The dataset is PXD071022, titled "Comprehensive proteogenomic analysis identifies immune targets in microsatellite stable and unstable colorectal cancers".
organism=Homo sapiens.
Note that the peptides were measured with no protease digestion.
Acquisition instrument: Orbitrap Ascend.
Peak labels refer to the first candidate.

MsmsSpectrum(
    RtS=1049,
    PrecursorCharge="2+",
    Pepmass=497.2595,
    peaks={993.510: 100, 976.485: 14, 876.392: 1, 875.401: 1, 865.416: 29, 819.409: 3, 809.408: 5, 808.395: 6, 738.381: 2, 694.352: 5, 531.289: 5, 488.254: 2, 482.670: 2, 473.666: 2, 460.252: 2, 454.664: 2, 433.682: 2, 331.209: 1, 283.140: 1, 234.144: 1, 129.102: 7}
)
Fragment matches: 283.140 = b3-NH3, 331.209 = y3, 460.252 = y4, 488.254 = precursor-H2O^2, 531.289 = y5, 694.352 = y6, 808.395 = y7, 819.409 = b7, 865.416 = y8, 993.510 = precursor
Proposed peptide: KGNYAERVG [near certain]
Mods: none | Formula: C42H68N14O14 | Theoretical neutral mass: 992.5039 Da | Precursor mass error: +0.5 ppm | Backbone bonds with an ion: 7 of 8 | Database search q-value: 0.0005 | Measured neutral mass: 992.504 Da | Residues the ladder does not order: V8-G9